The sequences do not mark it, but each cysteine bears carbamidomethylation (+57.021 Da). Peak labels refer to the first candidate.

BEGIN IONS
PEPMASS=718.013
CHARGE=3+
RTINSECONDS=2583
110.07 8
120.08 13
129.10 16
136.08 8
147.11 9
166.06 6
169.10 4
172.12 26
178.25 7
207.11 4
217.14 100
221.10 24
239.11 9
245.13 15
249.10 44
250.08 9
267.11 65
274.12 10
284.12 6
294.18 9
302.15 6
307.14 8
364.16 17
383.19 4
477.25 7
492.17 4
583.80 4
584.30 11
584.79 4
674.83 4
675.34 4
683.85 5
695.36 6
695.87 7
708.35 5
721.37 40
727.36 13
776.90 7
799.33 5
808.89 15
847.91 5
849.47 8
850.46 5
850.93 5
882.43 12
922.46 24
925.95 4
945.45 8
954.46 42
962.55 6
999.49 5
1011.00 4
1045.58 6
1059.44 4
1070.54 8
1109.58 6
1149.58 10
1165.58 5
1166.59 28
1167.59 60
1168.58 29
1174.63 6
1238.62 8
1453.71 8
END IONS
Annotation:
F immonium	120.08
y1-H2O	129.10
Y immonium	136.08
y1	147.11
a2	217.14
b2	245.13
b3	302.15
y2	307.14
y3	364.16
y4	477.25
y11-NH3++	675.34
y11++	683.85
y12-CH4SO++	695.36
y12-CH4SO++ 13C	695.87
y6	721.37
y12++	727.36
y13-CH4SO++	776.90
y13++	808.89
y7	849.47
y14++	882.43
y16-CH4SO++	922.46
y15++	925.95
y16-H2O++	945.45
y16++	954.46
y8	962.55
y17++	1011.00
y9-CH4SO	1045.58
y9	1109.58
y10-CH4SO	1174.63
y10	1238.62
y12	1453.71
Top hit: MIGSFYSQEM[Oxidation]LKPFIGCK (high, 99%)
Modifications: oxidation on M10 | Elemental formula: C97H150N22O27S3 | Monoisotopic mass: 2151.0203 Da | Bonds covered: 16 of 17 | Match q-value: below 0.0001 | Observed mass: 2151.017 Da

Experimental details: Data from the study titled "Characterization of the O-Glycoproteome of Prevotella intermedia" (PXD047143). The sample was sourced from Prevotella intermedia ATCC 25611 = DSM 20706. Sample conditions: strain: ATCC 25611. Protease: trypsin. Analysis was carried out on Orbitrap Fusion Lumos.